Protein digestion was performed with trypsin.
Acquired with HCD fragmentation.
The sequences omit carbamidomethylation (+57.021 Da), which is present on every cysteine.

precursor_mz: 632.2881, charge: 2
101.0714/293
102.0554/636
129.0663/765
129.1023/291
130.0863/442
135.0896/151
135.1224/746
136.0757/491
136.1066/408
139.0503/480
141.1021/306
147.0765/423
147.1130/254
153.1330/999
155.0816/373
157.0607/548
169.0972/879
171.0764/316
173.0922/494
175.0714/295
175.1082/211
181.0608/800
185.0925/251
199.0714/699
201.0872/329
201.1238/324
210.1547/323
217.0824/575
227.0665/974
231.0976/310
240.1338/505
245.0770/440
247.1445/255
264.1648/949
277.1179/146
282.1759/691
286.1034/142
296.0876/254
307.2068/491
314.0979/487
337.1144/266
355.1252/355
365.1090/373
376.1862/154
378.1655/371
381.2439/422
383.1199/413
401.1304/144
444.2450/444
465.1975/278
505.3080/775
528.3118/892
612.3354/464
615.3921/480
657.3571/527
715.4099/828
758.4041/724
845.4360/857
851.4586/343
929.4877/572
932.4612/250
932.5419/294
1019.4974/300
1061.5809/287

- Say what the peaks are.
  102.0554  a(1)
135.1224  y(1)-H2O
136.1066  y(1)-NH3
153.1330  y(1)
217.0824  a(2)
227.0665  b(2)-H2O
245.0770  b(2)
264.1648  y(2)-H2O
282.1759  y(2)
314.0979  b(3)-H2O
376.1862  int. EFV
378.1655  int. TEF
381.2439  y(3)
401.1304  b(4)-H2O
465.1975  int. STEF
528.3118  y(4)
657.3571  y(5)
758.4041  y(6)
845.4360  y(7)
932.4612  y(8)
1019.4974  y(9)

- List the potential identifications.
  EDSSSTEFVEK[Label:13C(6)]
ID confidence: 0.99
Competing matches: none found

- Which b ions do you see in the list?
  b2.

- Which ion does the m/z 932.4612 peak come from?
  The m/z 932.4612 peak is y(8), meaning the last 8 residues (SSTEFVEK), charge 1+.